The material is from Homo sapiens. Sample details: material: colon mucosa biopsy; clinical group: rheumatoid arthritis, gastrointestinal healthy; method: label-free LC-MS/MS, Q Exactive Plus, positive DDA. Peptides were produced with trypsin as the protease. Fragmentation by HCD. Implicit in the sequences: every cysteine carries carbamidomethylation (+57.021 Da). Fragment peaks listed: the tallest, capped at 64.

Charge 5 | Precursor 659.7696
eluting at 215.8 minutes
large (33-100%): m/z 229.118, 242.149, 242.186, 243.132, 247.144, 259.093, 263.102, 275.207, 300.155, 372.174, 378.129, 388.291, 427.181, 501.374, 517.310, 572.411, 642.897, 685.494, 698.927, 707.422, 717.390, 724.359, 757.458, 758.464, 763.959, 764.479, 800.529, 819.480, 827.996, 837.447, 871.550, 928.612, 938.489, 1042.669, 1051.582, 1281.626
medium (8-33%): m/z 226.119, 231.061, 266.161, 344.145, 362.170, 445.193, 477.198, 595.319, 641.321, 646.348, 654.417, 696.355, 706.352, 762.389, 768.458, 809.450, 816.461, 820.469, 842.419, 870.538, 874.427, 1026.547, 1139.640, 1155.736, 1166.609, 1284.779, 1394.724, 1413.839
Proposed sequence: VFDDLTLHKTDLEIQIEELNKDLALLKK
Confidence: 99%
Elemental formula: C149H248N36O47; Theoretical neutral mass: 3293.8123 Da; Matched intensity: 47%; Bond coverage: 16 of 27; From protein: Keratin, type I cytoskeletal 20 (KRT20, P35900); Location: 179-206; Organism: Homo sapiens; Order not shown by the fragments: V1-F2, L5-I14
Fragment matches: 247.144 = b2, 275.207 = y2, 300.155 = int DLA, 344.145 = int DDL, 362.170 = b3, 372.174 = int IEE, 378.129 = int FDD, 388.291 = y3, 445.193 = int DDLT, 477.198 = b4, 501.374 = y4, 572.411 = y5, 642.897 = y11++, 685.494 = y6, 707.422 = y12++, 763.959 = y13++, 800.529 = y7, 819.480 = y14-NH3++, 827.996 = y14++, 928.612 = y8, 1042.669 = y9, 1155.736 = y10, 1284.779 = y11, 1413.839 = y12